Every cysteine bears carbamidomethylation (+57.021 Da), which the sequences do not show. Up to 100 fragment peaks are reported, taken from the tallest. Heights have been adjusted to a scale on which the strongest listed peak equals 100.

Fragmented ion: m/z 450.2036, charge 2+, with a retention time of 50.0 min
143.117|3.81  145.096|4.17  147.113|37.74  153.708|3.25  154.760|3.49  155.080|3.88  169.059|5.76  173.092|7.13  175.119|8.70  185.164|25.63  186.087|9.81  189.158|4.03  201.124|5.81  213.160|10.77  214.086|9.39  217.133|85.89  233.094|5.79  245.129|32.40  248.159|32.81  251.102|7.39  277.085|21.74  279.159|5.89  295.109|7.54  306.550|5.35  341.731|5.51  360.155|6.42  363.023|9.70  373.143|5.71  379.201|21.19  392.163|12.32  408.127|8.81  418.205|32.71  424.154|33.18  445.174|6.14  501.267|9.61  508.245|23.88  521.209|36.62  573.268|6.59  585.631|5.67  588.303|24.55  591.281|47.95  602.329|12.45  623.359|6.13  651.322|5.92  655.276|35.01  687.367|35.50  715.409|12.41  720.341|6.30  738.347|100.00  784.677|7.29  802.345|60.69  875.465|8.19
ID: PFM(ox)EMTK (almost certain, 99%)
Mods: oxidation on M3
Chemical formula: C39H62N8O12S2
Intensity explained: 68%
Cleavages seen: 6 of 6
Taxon: Bdellovibrio bacteriovorus
Order not fixed by the main ion series: none
Labelled peaks:
  147.113 y1
  217.133 a2
  233.094 int MT
  245.129 b2
  248.159 y2
  277.085 int M(ox)E
  295.109 int FM(ox)
  379.201 y3
  392.163 b3
  408.127 int M(ox)EM
  418.205 p-CH4SO++
  424.154 int FM(ox)E
  508.245 y4
  521.209 b4
  591.281 y5-CH4SO
  655.276 y5
  738.347 y6-CH4SO
  802.345 y6

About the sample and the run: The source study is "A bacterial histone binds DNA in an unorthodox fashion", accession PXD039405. Sample conditions: organism: Bdellovibrio bacteriovorus; material: cells; extract: whole cell extract; method: Q Exactive, HCD, 120 min gradient. Enzymatic digestion was performed using trypsin. Ions fragmented via HCD.